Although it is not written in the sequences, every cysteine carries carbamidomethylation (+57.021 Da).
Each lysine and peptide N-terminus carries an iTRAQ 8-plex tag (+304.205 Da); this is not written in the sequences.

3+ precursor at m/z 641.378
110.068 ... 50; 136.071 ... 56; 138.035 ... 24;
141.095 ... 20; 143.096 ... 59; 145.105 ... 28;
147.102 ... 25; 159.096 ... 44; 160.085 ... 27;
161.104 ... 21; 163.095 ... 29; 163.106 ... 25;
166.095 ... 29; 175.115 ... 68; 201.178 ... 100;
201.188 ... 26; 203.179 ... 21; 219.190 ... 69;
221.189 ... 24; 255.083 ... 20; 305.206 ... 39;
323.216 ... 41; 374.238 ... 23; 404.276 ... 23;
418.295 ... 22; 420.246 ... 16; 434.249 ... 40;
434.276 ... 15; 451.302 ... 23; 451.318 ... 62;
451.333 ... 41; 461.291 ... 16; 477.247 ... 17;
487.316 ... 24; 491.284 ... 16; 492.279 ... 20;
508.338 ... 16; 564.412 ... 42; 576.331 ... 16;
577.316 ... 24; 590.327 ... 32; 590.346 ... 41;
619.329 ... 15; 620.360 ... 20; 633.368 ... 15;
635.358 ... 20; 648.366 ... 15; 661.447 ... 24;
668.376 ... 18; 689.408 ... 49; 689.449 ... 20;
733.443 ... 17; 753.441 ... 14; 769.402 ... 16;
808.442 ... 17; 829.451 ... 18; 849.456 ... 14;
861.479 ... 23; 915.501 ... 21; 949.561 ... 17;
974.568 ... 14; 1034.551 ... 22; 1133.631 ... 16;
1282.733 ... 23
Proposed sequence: EGVVIDGEASPLK
Probability correct: 99%
Elemental formula: C71[13C]14H144N20[15N]2O27 | Calculated mass: 1921.0982 Da | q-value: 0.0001 | Taxon: Arachis hypogaea
What each peak is:
434.249 b1+
451.318 y1+
491.284 b2+
564.412 y2+
590.346 b3+
635.358 precursor-H2O+++
661.447 y3+
689.408 b4+

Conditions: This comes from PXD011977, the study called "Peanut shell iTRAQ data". Taxon: Arachis hypogaea. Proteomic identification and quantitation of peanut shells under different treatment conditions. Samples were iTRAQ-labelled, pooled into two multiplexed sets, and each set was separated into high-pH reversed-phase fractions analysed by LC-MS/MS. Experimental condition: run type: fraction series; material: shell; extract: high-pH reversed-phase peptide fraction; itraq channels: mixed treatment conditions. Protease for the digest: trypsin. Analysis was carried out on TripleTOF 5600.